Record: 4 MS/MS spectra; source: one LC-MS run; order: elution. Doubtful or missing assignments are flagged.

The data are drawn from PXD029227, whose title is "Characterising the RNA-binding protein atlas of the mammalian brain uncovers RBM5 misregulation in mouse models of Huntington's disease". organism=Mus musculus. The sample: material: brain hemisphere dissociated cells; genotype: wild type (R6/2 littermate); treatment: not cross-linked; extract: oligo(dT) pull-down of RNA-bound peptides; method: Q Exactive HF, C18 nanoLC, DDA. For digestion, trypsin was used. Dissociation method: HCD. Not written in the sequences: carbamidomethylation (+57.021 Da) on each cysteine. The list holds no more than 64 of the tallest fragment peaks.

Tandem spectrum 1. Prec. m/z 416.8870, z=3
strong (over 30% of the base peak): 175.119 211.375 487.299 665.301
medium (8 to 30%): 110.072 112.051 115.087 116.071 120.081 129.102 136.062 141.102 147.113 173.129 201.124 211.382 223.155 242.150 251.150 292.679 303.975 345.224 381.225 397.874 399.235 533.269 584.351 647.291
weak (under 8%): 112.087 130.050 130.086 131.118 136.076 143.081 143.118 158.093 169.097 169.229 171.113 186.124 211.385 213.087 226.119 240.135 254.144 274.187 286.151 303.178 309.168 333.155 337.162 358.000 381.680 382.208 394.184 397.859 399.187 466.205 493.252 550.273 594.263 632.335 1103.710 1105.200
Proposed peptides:
1. AGAHGVGDPAAAVR: very high
Elemental formula: C52H85N19O17
Mass error: +1.7 ppm
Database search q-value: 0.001
Protein match: CAP-Gly domain-containing linker protein 3 (Clip3, B9EHT4)
Organism: Mus musculus
Peak labels: immonium H 110.07, immonium R-NH3 112.09, internal AA-CO 115.09, internal PA-CO 141.10, internal AA 143.08, internal AV-CO 143.12, y1-NH3 158.09, internal PA 169.10, internal AV 171.11, y1 175.12, internal DP 213.09, internal PAA 240.14, internal AAV 242.15, y2 274.19, y6²⁺ 292.68, a4 309.17, b8²⁺ 333.16, b4 337.16, y3 345.22, b9²⁺ 381.68, b5 394.18, y4-NH3 399.24, y5 487.30, b6 493.25, b7 550.27, y6 584.35, b8-H2O 647.29, b8 665.30

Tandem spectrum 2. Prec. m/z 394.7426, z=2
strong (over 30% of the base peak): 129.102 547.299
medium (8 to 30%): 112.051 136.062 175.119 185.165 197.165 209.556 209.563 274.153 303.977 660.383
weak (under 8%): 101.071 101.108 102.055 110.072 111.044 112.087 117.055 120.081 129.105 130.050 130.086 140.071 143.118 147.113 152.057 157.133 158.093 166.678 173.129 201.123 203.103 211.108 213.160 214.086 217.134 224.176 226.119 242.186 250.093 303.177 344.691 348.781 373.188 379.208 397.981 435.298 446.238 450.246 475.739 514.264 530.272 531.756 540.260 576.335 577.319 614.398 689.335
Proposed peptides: unknown

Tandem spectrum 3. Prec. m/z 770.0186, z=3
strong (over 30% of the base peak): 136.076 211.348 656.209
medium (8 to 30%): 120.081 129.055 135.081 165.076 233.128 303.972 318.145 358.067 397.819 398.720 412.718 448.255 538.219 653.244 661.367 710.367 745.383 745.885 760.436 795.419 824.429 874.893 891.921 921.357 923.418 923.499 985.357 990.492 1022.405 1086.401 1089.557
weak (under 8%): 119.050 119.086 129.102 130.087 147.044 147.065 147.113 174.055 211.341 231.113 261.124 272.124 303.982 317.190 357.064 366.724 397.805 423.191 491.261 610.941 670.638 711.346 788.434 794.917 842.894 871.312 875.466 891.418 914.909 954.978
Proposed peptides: unassigned

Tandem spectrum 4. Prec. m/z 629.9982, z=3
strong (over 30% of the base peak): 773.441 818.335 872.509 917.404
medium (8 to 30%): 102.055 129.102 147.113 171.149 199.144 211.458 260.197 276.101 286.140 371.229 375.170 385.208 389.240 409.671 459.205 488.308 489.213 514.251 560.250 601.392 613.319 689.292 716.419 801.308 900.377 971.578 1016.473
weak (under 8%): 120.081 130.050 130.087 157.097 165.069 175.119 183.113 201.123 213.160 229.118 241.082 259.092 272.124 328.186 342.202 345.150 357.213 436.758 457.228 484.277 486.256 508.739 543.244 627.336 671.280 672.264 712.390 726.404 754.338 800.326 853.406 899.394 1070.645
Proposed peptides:
1. M[+15.9949]QVNAEEVVVGDLVEIK: very high
Elemental formula: C81H138N20O29S
Mass error: +3.6 ppm
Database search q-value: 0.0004
Protein match: Sodium/potassium-transporting ATPase subunit alpha-3 (Atp1a3, Q6PIC6)
Organism: Mus musculus
Peak labels: immonium E 102.06, y1-H2O 129.10, y1-NH3 130.09, y1 147.11, internal VG 157.10, internal VV-CO 171.15, internal VV 199.14, internal EV-CO 201.12, internal LV 213.16, internal EV 229.12, internal EE-H2O 241.08, internal EE 259.09, y2 260.20, internal VGD 272.12, b2 276.10, internal GDL 286.14, internal EVV 328.19, internal LVE 342.20, y3-H2O 371.23, b3 375.17, internal VGDL 385.21, y3 389.24, y8²⁺ 436.76, internal EEVV 457.23, y4 488.31, b4 489.21, b5 560.25, y5 601.39, b6-H2O 671.28, b6-NH3 672.26, b6 689.29, y6 716.42, b7-CH4SO 754.34, y7 773.44, b7-H2O 800.33, b7-NH3 801.31, b7 818.34, b8-CH4SO 853.41, y8 872.51, b8-H2O 899.39, b8-NH3 900.38, b8 917.40, y9 971.58, b9 1016.47, y10 1070.65